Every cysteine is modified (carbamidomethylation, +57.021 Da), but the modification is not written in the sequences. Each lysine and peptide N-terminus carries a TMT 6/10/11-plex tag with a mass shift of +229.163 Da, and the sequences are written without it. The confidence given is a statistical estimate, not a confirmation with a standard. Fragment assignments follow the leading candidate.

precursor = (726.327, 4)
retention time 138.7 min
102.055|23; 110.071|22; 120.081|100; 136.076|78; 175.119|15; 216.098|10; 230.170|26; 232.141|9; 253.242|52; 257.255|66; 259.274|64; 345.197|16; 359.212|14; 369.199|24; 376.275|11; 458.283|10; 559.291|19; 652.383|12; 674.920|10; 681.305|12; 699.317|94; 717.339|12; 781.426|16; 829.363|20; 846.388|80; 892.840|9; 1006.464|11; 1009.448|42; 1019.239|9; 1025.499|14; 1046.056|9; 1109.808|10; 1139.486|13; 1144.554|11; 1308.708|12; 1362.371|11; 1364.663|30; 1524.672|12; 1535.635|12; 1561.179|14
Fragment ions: 175.119 (y1 +R), 232.141 (y2 +G), 369.199 (y3 +H), 699.317 (y6 +SNE), 846.388 (y7 +F), 1009.448 (y8 +Y), 359.212 (b1 +E), 559.291 (b3 +AE), 681.305 (y6-H2O), 829.363 (y7-NH3), 216.098 (int QS), 102.055 (immonium E), 110.071 (immonium H), 120.081 (immonium F), 136.076 (immonium Y), 230.170 (tag ion)
Possible peptides:
* EAEWREEEQSFNEYFSNEHGR	90%
Elemental formula: C123[13C]4H177N34[15N]O44
Explained intensity: 57%
Backbone bonds with an ion: 8 of 20
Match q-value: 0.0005
From protein: Rootletin (MGAL_10B030738, A0A8B6DTX0)
Position in protein: 313-333
Protein's organism: Mytilus galloprovincialis
Neutral mass: 2901.279 Da
Order taken from the database: A2-E3, W4-E13, S16-E18

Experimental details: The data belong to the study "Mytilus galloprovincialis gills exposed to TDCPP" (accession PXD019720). Species of origin: Mytilus galloprovincialis. The sample: run type: fraction series; material: gills; mixed conditions: control, solvent control (acetone) and TDCPP 10 µg/L at 7 and 28 days; extract: high pH reversed-phase peptide fraction; fraction: fraction 3. Proteolysis: trypsin. Analysis was carried out on LTQ Orbitrap Elite.